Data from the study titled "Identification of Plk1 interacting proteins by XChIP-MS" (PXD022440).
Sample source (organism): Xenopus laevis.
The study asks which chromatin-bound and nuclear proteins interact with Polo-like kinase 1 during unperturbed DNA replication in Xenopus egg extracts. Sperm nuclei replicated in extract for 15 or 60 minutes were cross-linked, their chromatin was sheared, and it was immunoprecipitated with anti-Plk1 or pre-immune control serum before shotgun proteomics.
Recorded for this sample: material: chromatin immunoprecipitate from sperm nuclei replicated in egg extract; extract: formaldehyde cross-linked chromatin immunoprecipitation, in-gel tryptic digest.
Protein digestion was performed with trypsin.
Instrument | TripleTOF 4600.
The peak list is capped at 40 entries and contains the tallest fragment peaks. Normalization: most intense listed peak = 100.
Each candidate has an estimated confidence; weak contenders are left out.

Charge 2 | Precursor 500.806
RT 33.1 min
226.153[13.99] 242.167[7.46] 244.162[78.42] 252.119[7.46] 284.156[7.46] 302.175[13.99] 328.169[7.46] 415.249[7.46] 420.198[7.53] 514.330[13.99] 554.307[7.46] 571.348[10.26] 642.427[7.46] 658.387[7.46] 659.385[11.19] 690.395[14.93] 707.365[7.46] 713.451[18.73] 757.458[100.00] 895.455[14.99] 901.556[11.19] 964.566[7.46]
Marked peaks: 244.16 (y2); 713.45 (y6); 901.56 (y8); 514.33 (b5); 642.43 (b6); 757.46 (b7); 302.18 (internal STL)
Best match: VSTLLKDPK [80%]; or anything else [20%]
Neutral mass: 999.597 Da